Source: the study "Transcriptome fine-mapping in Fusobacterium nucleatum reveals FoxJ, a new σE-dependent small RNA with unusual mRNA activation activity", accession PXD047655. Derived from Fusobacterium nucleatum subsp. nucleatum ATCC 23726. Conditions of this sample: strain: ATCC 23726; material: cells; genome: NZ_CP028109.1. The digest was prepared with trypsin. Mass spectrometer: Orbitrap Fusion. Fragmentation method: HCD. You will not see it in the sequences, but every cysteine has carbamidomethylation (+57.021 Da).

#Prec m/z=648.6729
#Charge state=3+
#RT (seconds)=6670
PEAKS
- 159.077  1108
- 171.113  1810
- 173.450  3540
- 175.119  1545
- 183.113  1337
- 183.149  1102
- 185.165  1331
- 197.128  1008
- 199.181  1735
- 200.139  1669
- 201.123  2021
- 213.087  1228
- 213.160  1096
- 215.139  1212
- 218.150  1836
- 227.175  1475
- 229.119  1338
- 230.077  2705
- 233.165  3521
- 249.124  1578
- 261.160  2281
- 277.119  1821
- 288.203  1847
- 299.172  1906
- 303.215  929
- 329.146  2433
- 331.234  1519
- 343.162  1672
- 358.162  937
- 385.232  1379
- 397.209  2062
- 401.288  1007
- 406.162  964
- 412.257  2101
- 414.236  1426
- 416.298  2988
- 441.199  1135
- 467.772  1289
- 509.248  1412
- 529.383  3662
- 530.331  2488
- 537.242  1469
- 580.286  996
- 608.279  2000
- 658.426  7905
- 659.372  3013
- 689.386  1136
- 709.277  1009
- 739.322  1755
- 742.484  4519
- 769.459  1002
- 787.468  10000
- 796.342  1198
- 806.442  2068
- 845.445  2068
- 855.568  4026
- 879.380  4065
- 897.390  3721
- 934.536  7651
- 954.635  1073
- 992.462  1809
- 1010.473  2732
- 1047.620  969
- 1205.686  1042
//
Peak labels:
- 303.215: y2 +RK
- 416.298: y3 +I
- 529.383: y4 +I
- 658.426: y5 +E
- 787.468: y6 +E
- 934.536: y7 +F
- 467.772: y7²⁺
- 1047.620: y8 +L
- 1205.686: y10 +GT
- 171.113: b2 +GL
- 537.242: b5 +DNH
- 608.279: b6 +A
- 739.322: b7 +M
- 796.342: b8 +G
- 897.390: b9 +T
- 1010.473: b10 +L
- 200.139: y3-NH3²⁺
- 769.459: y6-H2O
- 385.232: y6-H2O²⁺
- 879.380: b9-H2O
- 992.462: b10-H2O
- 509.248: a5
- 580.286: a6
- 159.077: int GT
- 197.128: int TL-H2O
- 199.181: int II-CO
- 201.123: int LD-CO
- 215.139: int TL
- 227.175: int II
- 229.119: int LD
- 230.077: int DN
- 233.165: int LF-CO
- 249.124: int FE-CO
- 261.160: int LF
- 277.119: int FE
- 343.162: int LDN
- 406.162: int FEE
Plausible peptides: {"GLDNHAMGTLFEEIIRK": "very strong, 99%"}
Precursor mass error: +1.7 ppm
Matched intensity: 63%
Species: Fusobacterium nucleatum
Neutral mass: 1942.997 Da
Residues the ladder does not order: G1-L2, D3-H5, R16-K17